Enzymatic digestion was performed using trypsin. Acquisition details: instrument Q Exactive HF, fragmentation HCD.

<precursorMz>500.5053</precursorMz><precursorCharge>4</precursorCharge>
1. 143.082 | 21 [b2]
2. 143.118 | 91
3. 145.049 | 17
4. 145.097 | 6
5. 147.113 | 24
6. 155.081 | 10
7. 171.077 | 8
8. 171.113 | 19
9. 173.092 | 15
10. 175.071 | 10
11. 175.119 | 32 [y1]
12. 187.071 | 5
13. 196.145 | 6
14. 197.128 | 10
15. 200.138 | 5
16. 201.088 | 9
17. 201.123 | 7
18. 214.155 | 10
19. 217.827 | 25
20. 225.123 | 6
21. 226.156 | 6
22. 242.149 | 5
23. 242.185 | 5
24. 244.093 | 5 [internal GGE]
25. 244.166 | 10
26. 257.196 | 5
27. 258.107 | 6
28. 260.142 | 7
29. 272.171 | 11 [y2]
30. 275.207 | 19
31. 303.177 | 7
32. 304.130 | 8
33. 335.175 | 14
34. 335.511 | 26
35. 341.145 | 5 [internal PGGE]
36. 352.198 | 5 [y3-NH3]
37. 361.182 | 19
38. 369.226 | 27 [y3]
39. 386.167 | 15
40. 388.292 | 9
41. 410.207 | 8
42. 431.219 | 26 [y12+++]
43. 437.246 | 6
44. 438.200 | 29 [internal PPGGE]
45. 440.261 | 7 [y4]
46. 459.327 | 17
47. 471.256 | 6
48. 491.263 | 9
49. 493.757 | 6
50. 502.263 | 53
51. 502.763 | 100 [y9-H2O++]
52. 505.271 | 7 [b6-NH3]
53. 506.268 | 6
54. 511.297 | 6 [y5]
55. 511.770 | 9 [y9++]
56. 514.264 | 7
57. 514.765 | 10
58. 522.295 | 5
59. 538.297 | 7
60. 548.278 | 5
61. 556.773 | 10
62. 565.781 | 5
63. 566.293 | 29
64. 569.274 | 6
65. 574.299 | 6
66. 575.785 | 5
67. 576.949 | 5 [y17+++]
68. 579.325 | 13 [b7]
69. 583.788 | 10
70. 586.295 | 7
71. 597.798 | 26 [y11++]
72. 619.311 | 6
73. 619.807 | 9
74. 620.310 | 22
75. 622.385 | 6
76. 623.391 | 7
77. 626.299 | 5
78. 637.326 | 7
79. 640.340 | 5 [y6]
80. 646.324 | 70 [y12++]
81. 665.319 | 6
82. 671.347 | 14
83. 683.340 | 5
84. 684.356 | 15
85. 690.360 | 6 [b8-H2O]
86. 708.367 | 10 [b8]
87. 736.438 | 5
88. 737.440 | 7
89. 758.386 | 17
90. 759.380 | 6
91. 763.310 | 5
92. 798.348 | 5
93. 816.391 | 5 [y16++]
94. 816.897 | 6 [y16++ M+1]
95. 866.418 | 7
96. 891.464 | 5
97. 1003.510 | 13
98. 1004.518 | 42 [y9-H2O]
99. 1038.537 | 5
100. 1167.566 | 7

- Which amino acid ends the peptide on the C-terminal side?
  Arginine (R)

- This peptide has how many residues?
  Its length is 20 residues.

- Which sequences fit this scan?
  AAKPPGGEPGDRPEEAAPPR (high, 99%)

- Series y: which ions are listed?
  y1, y2, y3, y4, y5, y6, y9, y11, y12, y16 and y17.